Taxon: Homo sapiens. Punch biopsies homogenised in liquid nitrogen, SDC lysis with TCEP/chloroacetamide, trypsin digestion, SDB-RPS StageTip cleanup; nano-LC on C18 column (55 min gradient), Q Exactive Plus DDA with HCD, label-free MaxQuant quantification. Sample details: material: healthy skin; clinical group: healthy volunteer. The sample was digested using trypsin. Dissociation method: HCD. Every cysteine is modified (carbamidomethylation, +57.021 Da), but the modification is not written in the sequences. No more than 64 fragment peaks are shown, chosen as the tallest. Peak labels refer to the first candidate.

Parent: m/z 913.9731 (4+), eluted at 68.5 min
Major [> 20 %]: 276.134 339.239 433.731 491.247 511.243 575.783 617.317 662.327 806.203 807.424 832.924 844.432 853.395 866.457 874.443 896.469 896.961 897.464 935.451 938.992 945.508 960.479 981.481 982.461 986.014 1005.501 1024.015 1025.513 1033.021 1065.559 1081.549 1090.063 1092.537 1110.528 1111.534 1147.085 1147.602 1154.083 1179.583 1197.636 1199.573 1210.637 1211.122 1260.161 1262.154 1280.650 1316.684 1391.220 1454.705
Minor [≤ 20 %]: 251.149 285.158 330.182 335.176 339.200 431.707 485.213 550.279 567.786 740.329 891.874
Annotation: 866.457 y8 | 433.731 y8^2 | 981.481 y9 | 491.247 y9^2 | 1110.528 y10 | 1280.650 y12 | 1454.705 y14 | 896.961 y17^2 | 1033.021 y20^2 | 1154.083 y22^2 | 1210.637 y23^2 | 807.424 y23^3 | 1260.161 y24^2 | 1316.684 y25^2 | 874.443 b8 | 1024.015 y20-H2O^2 | 330.182 b3-H2O | 276.134 int(GAF) | 285.158 int(NGL) | 339.239 int(PLK) | 897.464 y17^2 isotope | 1111.534 y10 isotope
What it could be:
1. VTFNGLNQM(ox)IVIELGTNPLKSSGIEN(deam)GAFQGMKK [very likely]
Calculated monoisotopic mass: 3651.8641 Da; Mass error: -0.2 ppm; Matched intensity: 44%; Bonds covered: 12 of 33; From protein: Decorin (DCN, P07585); Taxon: Homo sapiens; Order not shown by the fragments: V1-Q8, E13-L14, G15-N17, P18-K20, G23-I24, G27-K34